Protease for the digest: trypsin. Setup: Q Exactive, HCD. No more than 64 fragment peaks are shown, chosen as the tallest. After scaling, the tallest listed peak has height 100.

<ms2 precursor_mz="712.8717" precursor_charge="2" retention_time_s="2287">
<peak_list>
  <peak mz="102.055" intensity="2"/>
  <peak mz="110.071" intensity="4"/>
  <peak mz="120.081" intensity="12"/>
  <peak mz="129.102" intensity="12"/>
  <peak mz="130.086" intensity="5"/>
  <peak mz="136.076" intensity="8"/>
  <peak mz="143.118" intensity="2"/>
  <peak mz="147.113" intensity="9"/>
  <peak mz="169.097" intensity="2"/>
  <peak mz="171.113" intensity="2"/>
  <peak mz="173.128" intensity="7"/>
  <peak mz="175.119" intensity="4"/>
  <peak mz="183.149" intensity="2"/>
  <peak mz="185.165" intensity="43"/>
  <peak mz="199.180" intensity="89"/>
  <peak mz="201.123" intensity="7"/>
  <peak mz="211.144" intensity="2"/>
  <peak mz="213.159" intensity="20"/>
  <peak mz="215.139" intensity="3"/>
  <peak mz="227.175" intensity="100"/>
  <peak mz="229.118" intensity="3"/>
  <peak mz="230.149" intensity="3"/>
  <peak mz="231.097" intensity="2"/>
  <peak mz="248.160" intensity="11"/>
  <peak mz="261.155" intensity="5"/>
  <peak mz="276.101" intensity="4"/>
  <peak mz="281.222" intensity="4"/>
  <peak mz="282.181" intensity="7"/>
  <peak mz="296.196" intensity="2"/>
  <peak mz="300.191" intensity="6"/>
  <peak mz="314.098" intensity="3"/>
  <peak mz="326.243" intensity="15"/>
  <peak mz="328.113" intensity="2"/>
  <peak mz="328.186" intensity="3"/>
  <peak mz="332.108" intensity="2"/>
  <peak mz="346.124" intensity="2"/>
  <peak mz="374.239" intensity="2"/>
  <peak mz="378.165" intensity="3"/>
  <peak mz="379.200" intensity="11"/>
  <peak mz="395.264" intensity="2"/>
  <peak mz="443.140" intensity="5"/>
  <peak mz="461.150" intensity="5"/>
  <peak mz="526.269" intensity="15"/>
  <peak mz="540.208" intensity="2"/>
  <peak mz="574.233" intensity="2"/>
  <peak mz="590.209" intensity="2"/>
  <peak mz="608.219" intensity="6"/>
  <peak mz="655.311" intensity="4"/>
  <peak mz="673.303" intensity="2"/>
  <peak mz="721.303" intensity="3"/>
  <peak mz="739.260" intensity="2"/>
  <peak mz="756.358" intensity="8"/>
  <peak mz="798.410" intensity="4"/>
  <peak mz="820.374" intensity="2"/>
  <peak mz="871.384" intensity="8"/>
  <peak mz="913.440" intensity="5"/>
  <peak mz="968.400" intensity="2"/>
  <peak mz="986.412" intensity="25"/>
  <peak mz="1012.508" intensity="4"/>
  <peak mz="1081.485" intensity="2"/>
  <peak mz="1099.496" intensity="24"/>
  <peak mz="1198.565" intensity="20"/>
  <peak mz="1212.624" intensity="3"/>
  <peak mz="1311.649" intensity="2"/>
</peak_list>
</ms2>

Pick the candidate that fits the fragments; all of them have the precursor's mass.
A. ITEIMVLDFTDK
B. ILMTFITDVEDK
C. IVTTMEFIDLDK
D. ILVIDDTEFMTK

D, i.e. ILVIDDTEFMTK.

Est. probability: 0.99
Matched peaks: 147.113 is y1 | 248.160 is y2 | 379.200 is y3 | 526.269 is y4 | 655.311 is y5 | 756.358 is y6 | 871.384 is y7 | 986.412 is y8 | 1099.496 is y9 | 1198.565 is y10 | 1311.649 is y11 | 227.175 is b2 | 326.243 is b3 | 129.102 is y1-H2O | 130.086 is y1-NH3 | 230.149 is y2-H2O | 968.400 is y8-H2O | 1081.485 is y9-H2O | 199.180 is a2 | 185.165 is int(LV-CO) | 201.123 is int(ID-CO) | 213.159 is int(LV) | 229.118 is int(ID) | 231.097 is int(TE) | 314.098 is int(DDT-H2O) | 328.113 is int(DTE-H2O) | 328.186 is int(VID) | 332.108 is int(DDT) | 346.124 is int(DTE) | 378.165 is int(TEF) | 461.150 is int(DDTE) | 102.055 is immonium E | 120.081 is immonium F